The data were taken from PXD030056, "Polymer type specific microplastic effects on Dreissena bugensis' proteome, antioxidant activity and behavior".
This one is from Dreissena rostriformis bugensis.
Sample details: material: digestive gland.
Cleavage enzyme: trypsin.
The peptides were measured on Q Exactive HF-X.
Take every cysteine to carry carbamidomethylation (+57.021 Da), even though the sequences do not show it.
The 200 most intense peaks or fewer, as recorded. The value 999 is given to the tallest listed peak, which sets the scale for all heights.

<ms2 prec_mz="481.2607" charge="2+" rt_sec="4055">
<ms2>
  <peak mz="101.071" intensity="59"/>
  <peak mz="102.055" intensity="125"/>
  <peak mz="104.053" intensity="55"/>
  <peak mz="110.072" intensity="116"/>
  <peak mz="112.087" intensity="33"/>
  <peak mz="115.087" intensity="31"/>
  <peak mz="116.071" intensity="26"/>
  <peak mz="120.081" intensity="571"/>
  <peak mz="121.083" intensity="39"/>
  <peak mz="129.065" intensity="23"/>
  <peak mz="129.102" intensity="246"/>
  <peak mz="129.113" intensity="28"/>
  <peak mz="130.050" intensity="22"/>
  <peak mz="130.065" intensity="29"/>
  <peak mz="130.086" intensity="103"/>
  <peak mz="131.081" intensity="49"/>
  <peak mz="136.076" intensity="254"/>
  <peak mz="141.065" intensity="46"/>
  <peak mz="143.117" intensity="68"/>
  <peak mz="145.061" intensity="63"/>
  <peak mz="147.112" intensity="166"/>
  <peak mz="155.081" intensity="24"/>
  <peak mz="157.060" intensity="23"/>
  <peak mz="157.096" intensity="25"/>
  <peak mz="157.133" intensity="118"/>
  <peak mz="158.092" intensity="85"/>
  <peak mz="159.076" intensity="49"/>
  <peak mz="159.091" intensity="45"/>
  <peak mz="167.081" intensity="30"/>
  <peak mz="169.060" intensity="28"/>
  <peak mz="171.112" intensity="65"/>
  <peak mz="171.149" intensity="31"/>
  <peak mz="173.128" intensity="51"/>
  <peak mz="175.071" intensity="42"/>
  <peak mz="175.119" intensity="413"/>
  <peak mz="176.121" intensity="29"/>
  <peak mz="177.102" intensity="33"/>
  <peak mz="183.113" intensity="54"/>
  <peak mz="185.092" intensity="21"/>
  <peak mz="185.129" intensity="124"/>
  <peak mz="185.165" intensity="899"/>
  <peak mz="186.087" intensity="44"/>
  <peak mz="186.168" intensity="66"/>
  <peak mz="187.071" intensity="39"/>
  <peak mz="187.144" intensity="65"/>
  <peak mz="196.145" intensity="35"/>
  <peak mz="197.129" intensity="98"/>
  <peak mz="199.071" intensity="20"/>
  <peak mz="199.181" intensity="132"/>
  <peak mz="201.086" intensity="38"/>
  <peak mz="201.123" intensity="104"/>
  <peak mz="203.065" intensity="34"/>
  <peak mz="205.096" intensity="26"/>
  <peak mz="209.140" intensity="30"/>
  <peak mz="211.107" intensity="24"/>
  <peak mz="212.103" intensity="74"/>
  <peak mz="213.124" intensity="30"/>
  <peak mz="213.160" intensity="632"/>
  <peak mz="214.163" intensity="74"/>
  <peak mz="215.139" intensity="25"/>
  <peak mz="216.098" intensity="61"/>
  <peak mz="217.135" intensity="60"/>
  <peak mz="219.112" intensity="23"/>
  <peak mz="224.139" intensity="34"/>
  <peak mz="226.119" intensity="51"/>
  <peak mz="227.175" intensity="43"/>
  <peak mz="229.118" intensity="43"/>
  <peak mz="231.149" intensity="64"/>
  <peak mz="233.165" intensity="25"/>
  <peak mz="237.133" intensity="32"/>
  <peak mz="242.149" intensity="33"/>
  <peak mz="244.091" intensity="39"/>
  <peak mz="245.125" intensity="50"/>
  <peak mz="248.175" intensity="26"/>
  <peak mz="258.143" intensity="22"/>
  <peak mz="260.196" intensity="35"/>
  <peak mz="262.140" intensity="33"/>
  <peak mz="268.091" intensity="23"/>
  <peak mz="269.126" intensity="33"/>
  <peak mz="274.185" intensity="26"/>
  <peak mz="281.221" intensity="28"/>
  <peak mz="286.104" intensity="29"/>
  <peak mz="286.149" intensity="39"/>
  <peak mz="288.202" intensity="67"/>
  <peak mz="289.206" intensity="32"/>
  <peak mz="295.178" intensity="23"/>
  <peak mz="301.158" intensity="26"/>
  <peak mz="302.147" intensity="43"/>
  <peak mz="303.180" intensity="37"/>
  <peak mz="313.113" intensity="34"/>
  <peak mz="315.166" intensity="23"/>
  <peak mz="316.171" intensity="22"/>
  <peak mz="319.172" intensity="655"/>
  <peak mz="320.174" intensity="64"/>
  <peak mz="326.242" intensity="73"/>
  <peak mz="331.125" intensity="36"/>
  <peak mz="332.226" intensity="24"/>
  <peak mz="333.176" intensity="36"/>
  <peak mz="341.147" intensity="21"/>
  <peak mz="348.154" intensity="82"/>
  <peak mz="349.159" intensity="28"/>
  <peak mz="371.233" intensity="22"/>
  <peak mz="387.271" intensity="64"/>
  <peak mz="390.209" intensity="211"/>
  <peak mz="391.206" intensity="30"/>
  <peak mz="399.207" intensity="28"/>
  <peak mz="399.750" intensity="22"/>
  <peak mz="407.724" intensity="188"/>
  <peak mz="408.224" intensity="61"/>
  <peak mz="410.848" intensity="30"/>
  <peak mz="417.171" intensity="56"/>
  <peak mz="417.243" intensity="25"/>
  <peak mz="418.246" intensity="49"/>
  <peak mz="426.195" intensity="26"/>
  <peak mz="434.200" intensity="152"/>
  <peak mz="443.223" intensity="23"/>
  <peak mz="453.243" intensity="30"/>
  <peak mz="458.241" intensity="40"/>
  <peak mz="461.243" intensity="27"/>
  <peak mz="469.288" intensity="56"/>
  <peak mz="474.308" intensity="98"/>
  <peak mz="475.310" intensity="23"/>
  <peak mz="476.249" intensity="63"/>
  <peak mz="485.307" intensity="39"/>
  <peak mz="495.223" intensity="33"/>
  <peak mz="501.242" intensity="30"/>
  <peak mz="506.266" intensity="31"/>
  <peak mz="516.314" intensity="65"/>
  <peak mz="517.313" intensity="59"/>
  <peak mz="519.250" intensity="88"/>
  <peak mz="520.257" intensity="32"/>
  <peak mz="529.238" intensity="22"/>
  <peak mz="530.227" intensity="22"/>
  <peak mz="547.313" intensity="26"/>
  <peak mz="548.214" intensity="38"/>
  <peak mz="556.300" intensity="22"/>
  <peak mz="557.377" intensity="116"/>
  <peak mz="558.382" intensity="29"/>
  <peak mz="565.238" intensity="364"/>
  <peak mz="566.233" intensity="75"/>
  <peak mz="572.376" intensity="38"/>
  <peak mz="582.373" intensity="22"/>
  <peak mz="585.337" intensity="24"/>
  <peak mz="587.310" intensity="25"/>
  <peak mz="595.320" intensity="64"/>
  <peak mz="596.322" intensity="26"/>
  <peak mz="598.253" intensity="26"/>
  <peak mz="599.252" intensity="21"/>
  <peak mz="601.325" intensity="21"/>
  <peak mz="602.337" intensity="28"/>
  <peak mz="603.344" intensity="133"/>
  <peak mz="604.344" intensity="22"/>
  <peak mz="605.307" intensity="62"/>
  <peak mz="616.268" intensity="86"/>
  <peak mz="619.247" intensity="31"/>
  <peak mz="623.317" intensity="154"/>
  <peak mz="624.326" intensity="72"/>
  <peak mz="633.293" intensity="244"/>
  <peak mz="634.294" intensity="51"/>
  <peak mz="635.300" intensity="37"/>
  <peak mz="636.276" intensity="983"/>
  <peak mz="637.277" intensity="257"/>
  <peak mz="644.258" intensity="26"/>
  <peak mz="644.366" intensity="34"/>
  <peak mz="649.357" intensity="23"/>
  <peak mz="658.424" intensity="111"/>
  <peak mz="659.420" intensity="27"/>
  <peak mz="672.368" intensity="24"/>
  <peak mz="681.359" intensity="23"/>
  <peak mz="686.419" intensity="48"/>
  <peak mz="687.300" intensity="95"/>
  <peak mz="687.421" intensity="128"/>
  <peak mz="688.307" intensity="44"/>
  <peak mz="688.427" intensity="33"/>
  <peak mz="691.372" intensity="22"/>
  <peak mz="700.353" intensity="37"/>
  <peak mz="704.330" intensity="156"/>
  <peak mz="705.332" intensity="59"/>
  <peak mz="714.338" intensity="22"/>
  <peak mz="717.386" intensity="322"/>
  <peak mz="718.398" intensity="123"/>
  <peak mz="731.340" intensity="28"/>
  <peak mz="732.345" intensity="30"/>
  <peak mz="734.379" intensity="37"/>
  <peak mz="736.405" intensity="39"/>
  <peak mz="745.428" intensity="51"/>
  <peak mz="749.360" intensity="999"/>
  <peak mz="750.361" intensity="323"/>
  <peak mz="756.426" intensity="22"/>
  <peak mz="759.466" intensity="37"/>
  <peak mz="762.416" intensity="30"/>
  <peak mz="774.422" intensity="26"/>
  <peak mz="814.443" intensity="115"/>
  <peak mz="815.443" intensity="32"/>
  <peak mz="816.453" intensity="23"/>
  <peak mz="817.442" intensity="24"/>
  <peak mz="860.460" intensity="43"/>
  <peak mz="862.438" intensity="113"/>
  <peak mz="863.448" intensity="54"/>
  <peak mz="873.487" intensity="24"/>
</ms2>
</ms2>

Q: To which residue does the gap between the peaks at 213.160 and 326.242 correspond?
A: Observed difference: 113.082. Matching residue: leucine or isoleucine (L/I). Residue mass: 113.084.

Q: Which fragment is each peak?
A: 175.119 [y1 +R]; 319.172 [y3 +GS]; 434.200 [y4 +D]; 565.238 [y5 +M]; 636.276 [y6 +A]; 749.360 [y7 +I]; 862.438 [y8 +L]; 213.160 [b2 +VL]; 326.242 [b3 +I]; 158.092 [y1-17]; 245.125 [y2-17]; 301.158 [y3-18]; 302.147 [y3-17]; 417.171 [y4-17]; 548.214 [y5-17]; 619.247 [y6-17]; 185.165 [a2]; 145.061 [int(GS)]; 157.133 [int(IA-28)]; 185.129 [int(IA)]; 199.181 [int(LI-28)]; 227.175 [int(LI)]; 316.171 [int(IAM)]; 104.053 [immonium M]; 112.087 [immonium R-17]; 129.113 [immonium R]; 176.121 [y1 M+1]; 186.168 [a2 M+1]; 214.163 [b2 M+1]; 320.174 [y3 M+1]; 637.277 [y6 M+1]; 750.361 [y7 M+1]; 863.448 [y8 M+1]

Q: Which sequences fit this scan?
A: VLIAMDGSR
P(correct): 0.99

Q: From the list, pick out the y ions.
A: y1, y3, y4, y5, y6, y7 and y8.